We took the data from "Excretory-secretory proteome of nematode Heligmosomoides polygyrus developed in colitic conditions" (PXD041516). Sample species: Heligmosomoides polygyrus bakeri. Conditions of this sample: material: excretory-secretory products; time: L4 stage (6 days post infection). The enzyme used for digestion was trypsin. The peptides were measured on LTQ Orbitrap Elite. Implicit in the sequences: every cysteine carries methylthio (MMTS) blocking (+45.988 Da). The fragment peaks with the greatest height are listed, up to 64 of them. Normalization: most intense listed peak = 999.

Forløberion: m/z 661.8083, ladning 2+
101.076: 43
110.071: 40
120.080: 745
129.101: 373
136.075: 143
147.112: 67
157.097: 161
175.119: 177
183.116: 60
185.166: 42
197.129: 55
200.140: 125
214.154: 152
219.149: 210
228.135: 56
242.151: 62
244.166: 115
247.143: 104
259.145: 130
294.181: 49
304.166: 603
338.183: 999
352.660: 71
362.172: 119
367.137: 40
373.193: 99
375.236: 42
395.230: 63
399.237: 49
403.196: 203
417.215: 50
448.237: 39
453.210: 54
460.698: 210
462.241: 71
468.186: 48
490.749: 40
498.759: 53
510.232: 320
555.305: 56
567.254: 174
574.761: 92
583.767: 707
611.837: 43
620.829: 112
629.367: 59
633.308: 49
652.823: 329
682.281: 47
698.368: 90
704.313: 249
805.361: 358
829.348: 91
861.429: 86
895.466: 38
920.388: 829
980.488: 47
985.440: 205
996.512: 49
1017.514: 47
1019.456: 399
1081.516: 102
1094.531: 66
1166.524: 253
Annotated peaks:
| m/z | ion |
|---|---|
| 175.12 | y_1+ +R |
| 338.18 | y_2+ +Y |
| 453.21 | y_3+ +D |
| 567.25 | y_4+ +N |
| 704.31 | y_5+ +H |
| 352.66 | y_5++ |
| 805.36 | y_6+ +T |
| 920.39 | y_7+ +D |
| 460.70 | y_7++ |
| 1019.46 | y_8+ +V |
| 510.23 | y_8++ |
| 1166.52 | y_9+ +F |
| 583.77 | y_9++ |
| 157.10 | b_2+ +GV |
| 304.17 | b_3+ +F |
| 985.44 | b_9+ |
| 574.76 | b_10++ +Y |
| 129.10 | a_2+ |
| 219.15 | VF-CO internal |
| 247.14 | VF internal |
| 362.17 | FVD internal |
| 367.14 | HND internal |
| 468.19 | DTHN internal |
| 110.07 | immonium H |
| 120.08 | immonium F |
| 136.08 | immonium Y |
Ranking:
1. GVFVDTHNDYR	0.99
Mods: none | Monoisotopic mass: 1321.6051 Da | Observed mass: 1321.602 Da